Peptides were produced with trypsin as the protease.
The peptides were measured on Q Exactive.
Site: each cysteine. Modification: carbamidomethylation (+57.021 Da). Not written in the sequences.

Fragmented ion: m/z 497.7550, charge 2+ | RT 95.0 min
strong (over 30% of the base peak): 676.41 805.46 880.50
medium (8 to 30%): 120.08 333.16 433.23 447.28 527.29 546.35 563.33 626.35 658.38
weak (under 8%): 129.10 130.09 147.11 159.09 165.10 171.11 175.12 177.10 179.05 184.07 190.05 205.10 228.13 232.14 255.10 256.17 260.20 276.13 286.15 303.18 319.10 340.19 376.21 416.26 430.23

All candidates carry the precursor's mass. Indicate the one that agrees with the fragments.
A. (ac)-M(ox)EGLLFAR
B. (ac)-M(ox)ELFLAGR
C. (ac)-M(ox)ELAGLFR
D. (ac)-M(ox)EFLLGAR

B; (ac)-M(ox)ELFLAGR. Matched b and y fragment ions: 5 for A, 9 for B, 6 for C and 7 for D.

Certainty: confident, 99%
Fragment annotation:
y1	175.12
y2	232.14
y3	303.18
y4	416.26
y5	563.33
y6	676.41
y7	805.46
b1	190.05
b2	319.10
y3-17	286.15
b2-64	255.10
imm. F	120.08